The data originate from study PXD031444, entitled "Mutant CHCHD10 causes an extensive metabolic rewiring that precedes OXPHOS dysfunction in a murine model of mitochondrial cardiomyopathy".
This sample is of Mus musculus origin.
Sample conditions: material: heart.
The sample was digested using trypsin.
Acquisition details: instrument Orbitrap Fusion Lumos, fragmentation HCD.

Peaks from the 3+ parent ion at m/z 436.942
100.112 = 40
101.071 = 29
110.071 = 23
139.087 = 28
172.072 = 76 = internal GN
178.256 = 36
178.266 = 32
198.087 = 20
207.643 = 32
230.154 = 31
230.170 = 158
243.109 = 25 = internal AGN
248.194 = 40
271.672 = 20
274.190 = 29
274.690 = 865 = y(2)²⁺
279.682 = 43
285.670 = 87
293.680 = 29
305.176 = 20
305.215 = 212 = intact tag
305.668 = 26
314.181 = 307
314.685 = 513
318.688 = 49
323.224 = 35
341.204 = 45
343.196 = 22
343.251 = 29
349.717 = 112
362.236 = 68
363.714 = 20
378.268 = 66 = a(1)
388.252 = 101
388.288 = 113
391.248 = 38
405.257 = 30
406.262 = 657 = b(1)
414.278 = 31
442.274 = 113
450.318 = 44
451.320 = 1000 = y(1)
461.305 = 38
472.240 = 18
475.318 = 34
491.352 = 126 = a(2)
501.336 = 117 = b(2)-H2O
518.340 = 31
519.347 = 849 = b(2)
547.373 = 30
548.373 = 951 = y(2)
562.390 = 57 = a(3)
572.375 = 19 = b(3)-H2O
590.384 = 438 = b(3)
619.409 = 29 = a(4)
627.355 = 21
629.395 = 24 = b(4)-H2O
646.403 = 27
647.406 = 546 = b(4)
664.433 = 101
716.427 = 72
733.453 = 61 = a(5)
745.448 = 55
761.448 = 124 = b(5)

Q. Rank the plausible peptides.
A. [TMTpro]-TLAGNPK[TMTpro] (98%)

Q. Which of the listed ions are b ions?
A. b1, b2, b3, b4 and b5.

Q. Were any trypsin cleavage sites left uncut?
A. None were missed.

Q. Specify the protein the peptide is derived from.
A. SH3 domain-binding glutamic acid-rich-like protein 3 (Sh3bgrl3, Q91VW3), residues 52 to 58.